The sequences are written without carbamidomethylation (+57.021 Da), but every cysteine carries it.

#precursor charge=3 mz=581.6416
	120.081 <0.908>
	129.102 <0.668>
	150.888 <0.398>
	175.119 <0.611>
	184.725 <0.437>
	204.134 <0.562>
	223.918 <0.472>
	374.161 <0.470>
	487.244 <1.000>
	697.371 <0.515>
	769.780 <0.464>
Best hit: RGCLPIALEEIATDGK
Probability correct: 0.90
Alternative assignments: none close
PTMs: only the fixed ones; Chemical formula: C74H127N21O25S; Monoisotopic mass: 1741.9033 Da; Precursor mass error: -0.2 ppm; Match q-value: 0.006; Protein match: Aldehyde-alcohol dehydrogenase (adhE, B4EXR9); Position in protein: 464-479; Taxon: Proteus mirabilis; Neutral mass: 1741.903 Da
Explained peaks:
487.244: b4
129.102: y1-H2O
204.134: y2
697.371: b6
374.161: b3

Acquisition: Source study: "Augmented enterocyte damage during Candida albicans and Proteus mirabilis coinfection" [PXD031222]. Species in the dataset: Candida albicans and Proteus mirabilis HI4320. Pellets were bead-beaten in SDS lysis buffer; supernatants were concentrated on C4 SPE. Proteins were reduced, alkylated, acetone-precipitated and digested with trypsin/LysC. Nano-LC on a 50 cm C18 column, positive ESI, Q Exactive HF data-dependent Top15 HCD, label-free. The sample was digested using trypsin. Run on Q Exactive HF.